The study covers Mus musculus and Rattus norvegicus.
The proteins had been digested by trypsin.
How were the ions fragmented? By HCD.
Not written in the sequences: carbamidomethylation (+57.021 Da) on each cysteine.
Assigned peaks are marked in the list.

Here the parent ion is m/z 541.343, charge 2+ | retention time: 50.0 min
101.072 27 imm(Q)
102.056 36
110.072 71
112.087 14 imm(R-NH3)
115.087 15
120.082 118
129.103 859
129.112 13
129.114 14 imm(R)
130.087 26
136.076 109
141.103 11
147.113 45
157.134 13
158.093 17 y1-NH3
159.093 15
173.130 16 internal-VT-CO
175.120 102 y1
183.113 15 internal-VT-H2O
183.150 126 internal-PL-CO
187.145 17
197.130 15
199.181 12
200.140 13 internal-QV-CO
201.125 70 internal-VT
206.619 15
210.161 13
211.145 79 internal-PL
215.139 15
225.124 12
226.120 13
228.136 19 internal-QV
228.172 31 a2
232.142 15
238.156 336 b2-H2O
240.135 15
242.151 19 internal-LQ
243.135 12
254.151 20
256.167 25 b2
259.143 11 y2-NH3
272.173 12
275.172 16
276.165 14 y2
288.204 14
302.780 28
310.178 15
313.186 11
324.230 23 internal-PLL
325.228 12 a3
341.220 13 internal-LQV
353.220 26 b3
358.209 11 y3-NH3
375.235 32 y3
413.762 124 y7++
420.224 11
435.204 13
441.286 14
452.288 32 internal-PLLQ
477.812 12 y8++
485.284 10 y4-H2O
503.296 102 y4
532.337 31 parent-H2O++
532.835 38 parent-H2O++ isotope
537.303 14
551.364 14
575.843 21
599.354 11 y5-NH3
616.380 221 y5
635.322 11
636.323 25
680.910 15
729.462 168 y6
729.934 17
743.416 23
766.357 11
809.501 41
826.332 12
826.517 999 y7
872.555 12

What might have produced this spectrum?
[+27.9949]-VKPLLQVTR
Certainty: 85%
Not ruled out: another sequence or form 15%

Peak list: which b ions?
b2 and b3.

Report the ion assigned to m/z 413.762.
Assignment for m/z 413.762: y7++, i.e. the last 7 residues (PLLQVTR), charge 2+.